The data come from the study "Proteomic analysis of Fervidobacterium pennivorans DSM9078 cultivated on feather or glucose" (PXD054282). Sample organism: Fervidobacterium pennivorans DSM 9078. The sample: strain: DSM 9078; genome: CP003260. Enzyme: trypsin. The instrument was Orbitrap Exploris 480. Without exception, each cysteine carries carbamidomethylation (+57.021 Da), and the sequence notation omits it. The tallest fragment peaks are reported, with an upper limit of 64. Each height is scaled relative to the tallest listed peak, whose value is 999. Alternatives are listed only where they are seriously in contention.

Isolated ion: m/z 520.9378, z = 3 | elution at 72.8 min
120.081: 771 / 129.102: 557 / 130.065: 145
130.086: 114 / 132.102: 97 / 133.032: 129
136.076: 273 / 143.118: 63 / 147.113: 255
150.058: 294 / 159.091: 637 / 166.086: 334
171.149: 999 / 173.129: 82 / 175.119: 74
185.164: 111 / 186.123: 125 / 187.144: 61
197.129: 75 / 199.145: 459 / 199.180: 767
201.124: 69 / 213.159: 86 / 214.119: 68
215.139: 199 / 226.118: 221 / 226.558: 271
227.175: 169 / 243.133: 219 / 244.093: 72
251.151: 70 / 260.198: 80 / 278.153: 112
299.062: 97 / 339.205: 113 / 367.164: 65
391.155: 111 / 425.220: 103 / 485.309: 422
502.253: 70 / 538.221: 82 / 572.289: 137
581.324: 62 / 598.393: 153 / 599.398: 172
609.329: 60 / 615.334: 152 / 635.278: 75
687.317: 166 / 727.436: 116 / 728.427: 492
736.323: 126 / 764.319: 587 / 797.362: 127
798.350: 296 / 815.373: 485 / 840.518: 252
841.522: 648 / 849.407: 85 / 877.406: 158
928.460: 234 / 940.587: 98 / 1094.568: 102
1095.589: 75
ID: IHNHILPEGTWIM [near certain, 99%]
Intensity explained: 19%
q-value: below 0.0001
Source protein: ATPase family protein associated with various cellular activities (AAA) (Ferpe_1504, H9UDI0)
Location: 111-123
Species: Fervidobacterium pennivorans
Precursor neutral mass: 1559.792 Da
Peptide ends: one end was not made by the enzyme
Fragment ions:
imm W 159.091
b6 728.427
y7-H2O 815.373
y1 150.058
y8-H2O 928.460
b5 615.334
y6 736.323
b10-H2O 1094.568
b4 502.253
b2 251.151